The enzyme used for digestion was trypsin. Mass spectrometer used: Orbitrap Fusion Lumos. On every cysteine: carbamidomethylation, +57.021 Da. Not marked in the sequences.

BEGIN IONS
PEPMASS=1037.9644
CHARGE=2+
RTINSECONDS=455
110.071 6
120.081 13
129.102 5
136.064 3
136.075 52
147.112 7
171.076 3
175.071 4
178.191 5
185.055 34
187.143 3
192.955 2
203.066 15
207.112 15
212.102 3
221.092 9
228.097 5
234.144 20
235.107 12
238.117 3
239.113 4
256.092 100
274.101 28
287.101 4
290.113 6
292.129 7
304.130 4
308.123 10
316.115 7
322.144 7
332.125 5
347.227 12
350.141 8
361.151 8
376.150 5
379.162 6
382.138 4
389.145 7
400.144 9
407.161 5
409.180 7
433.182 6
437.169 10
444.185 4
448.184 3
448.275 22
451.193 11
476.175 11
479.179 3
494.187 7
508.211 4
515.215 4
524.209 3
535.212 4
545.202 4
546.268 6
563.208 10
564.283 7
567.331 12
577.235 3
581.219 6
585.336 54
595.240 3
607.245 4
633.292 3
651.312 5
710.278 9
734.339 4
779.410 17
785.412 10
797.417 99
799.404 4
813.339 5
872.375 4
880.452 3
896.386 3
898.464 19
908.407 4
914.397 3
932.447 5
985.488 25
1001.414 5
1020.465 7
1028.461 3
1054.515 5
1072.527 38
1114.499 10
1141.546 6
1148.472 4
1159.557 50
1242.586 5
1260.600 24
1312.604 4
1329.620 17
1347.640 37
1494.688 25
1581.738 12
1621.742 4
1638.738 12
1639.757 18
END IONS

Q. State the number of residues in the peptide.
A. The peptide is 20 residues long.

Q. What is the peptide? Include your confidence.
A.
#1 DSAYGSFSTSSSTPDHTLSK (firm, 99%)

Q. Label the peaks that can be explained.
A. 147.112 (y1 +K), 234.144 (y2 +S), 347.227 (y3 +L), 448.275 (y4 +T), 585.336 (y5 +H), 797.417 (y7 +PD), 898.464 (y8 +T), 985.488 (y9 +S), 1072.527 (y10 +S), 1159.557 (y11 +S), 1260.600 (y12 +T), 1347.640 (y13 +S), 1494.688 (y14 +F), 1581.738 (y15 +S), 1638.738 (y16 +G), 203.066 (b2 +DS), 274.101 (b3 +A), 437.169 (b4 +Y), 494.187 (b5 +G), 581.219 (b6 +S), 129.102 (y1-H2O), 567.331 (y5-H2O), 779.410 (y7-H2O), 880.452 (y8-H2O), 1054.515 (y10-H2O), 1141.546 (y11-H2O), 1242.586 (y12-H2O), 1329.620 (y13-H2O), 1621.742 (y16-NH3), 185.055 (b2-H2O), 256.092 (b3-H2O), 476.175 (b5-H2O), 563.208 (b6-H2O), 710.278 (b7-H2O), 175.071 (a2), 207.112 (int. AY-CO), 221.092 (int. YG), 235.107 (int. AY), 239.113 (int. HT), 290.113 (int. YGS-H2O), 292.129 (int. AYG), 308.123 (int. YGS), 379.162 (int. SAYG), 451.193 (int. TPDH), 651.312 (int. PDHTLS), 110.071 (immonium H), 120.081 (immonium F), 136.075 (immonium Y)

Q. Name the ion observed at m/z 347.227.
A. m/z 347.227, ion y3, the last 3 residues (LSK), charge 1+.

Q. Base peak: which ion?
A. The annotation at m/z 256.092 is b3-H2O, which stands for the first 3 residues (DSA), charge 1+ after loss of water.

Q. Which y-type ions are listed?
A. y1, y2, y3, y4, y5, y7, y8, y9, y10, y11, y12, y13, y14, y15 and y16.